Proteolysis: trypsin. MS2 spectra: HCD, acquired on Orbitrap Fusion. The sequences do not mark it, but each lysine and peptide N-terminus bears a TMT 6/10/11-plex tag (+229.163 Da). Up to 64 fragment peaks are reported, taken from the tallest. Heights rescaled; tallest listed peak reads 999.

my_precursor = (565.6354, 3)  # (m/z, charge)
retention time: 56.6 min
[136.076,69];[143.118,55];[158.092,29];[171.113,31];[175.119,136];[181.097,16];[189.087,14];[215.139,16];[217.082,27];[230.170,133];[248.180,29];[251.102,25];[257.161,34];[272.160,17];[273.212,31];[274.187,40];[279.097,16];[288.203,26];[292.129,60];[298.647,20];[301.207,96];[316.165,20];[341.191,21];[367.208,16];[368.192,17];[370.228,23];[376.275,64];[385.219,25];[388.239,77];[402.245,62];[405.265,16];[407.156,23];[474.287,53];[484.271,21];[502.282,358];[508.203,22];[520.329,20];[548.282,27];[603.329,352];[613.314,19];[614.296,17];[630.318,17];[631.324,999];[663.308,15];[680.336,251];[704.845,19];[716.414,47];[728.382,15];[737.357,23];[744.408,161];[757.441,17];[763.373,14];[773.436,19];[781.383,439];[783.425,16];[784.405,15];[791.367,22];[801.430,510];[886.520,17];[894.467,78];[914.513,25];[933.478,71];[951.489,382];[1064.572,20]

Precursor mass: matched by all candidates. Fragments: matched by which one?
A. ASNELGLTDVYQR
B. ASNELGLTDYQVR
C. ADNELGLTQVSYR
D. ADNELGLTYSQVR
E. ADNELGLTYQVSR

Choice B, ASNELGLTDYQVR.

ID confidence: 99%
Explained peaks:
mz,ion
175.119,y1
274.187,y2
402.245,y3
680.336,y5
781.383,y6
894.467,y7
951.489,y8
1064.572,y9
301.207,b1
388.239,b2
502.282,b3
631.324,b4
744.408,b5
801.430,b6
914.513,b7
158.092,y1-NH3
257.161,y2-NH3
385.219,y3-NH3
548.282,y4-NH3
663.308,y5-NH3
763.373,y6-H2O
933.478,y8-H2O
370.228,b2-H2O
484.271,b3-H2O
613.314,b4-H2O
614.296,b4-NH3
783.425,b6-H2O
784.405,b6-NH3
273.212,a1
474.287,a3
603.329,a4
716.414,a5
773.436,a6
886.520,a7
143.118,internal-LG-CO
171.113,internal-LG
189.087,internal-TD-CO
215.139,internal-LT
217.082,internal-TD
251.102,internal-DY-CO
272.160,internal-GLT
279.097,internal-DY
292.129,internal-YQ
407.156,internal-DYQ
508.203,internal-TDYQ
136.076,imm(Y)
230.170,cleaved tag